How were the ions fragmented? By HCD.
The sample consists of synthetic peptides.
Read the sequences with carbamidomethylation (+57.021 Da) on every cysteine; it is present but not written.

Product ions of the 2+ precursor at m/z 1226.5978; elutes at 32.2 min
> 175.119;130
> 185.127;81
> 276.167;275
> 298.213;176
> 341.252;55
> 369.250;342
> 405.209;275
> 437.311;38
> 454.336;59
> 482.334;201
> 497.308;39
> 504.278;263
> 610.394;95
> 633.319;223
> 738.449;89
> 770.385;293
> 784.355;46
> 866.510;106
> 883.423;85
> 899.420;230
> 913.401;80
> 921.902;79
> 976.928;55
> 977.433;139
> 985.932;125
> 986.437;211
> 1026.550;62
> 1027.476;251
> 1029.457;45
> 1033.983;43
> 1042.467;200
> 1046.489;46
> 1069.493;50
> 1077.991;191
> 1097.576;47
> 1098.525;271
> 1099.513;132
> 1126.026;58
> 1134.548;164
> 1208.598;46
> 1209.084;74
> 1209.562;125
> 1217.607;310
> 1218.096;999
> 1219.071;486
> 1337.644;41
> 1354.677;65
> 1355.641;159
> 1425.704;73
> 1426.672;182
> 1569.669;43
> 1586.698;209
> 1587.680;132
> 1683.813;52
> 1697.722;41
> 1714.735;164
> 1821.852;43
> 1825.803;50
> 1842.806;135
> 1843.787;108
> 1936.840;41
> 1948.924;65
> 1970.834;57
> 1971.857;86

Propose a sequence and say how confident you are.
1. ALLALQQQCAEQAQEHEVETR	99%

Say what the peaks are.
- 175.119: y1
- 185.127: b2
- 276.167: y2
- 298.213: b3
- 341.252: a4
- 369.250: b4
- 405.209: y3
- 454.336: a5
- 482.334: b5
- 504.278: y4
- 610.394: b6
- 633.319: y5
- 738.449: b7
- 770.385: y6
- 866.510: b8
- 899.420: y7
- 913.401: y15-NH3(2+)
- 921.902: y15(2+)
- 976.928: y16-H2O(2+)
- 977.433: y16-NH3(2+)
- 985.932: y16(2+)
- 986.437: y16(2+) 13C
- 1026.550: b9
- 1027.476: y8
- 1033.983: y17-NH3(2+)
- 1042.467: y17(2+)
- 1069.493: y18-NH3(2+)
- 1077.991: y18(2+)
- 1097.576: b10
- 1098.525: y9
- 1126.026: y19-NH3(2+)
- 1134.548: y19(2+)
- 1208.598: b11-H2O
- 1209.562: y10-NH3
- 1217.607: precursor-H2O(2+)
- 1218.096: precursor-NH3(2+)
- 1337.644: b12-NH3
- 1354.677: b12
- 1355.641: y11
- 1425.704: b13
- 1426.672: y12
- 1569.669: y13-NH3
- 1586.698: y13
- 1697.722: y14-NH3
- 1714.735: y14
- 1825.803: y15-NH3
- 1842.806: y15
- 1948.924: b17
- 1970.834: y16

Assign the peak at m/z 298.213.
m/z 298.213, ion b3, the first 3 residues (ALL), charge 1+.

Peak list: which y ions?
y1, y2, y3, y4, y5, y6, y7, y8, y9, y11, y12, y13, y14, y15, y16, y17, y18 and y19.

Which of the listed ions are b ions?
b2, b3, b4, b5, b6, b7, b8, b9, b10, b12, b13 and b17.

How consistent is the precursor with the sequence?
Theoretical m/z 1226.5979; mass error -0.1 ppm.